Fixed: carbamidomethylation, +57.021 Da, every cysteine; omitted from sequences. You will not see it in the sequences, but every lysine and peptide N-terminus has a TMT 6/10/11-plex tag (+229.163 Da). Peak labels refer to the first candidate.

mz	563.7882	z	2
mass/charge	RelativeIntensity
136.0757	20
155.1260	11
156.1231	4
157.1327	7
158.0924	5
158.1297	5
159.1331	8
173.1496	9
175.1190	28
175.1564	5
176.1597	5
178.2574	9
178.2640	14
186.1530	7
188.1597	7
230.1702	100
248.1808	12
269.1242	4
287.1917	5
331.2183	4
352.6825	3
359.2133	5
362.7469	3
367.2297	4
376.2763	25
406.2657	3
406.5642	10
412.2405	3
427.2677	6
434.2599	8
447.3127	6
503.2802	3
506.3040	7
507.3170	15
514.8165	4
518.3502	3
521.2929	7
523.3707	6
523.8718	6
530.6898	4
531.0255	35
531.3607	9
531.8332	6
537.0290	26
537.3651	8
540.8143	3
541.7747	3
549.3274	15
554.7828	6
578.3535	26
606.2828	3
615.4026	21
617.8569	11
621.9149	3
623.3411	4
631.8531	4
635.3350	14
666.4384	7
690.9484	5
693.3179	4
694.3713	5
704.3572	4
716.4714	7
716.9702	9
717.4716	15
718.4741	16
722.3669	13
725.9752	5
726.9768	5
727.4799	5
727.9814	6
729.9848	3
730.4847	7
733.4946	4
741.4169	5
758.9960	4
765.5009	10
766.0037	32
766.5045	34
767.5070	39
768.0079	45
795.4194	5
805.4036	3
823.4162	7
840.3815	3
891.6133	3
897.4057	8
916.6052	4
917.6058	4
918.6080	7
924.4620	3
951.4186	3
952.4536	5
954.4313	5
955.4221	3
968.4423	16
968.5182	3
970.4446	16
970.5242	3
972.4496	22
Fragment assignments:
* 230.1702 = tag ion
* 175.1190 = y1
* 635.3350 = b4
* 722.3669 = b5
* 434.2599 = b2
* 823.4162 = b6
* 521.2929 = b3
* 554.7828 = prec-H2O^2
* 952.4536 = b7
* 795.4194 = a6
* 694.3713 = a5
* 287.1917 = b1
* 158.0924 = y1-NH3
* 693.3179 = y6
* 704.3572 = b5-H2O
* 805.4036 = b6-H2O
* 924.4620 = a7
* 840.3815 = y7
* 606.2828 = y5
* 503.2802 = b3-H2O
* 406.2657 = a2
ID: GFSNSTER, highly likely
Chemical formula: C44[13C]4H76N13[15N]O17
Monoisotopic mass: 1125.5617 Da
Error: +0.1 ppm
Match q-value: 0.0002
Measured neutral mass: 1125.562 Da
Order not shown by the fragments: none

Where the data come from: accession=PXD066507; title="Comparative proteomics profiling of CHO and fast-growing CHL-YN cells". The sample was prepared from Cricetulus griseus. The protein sample was treated with trypsin for digestion. For these measurements the instrument was Orbitrap Fusion Lumos and fragmentation was done by HCD.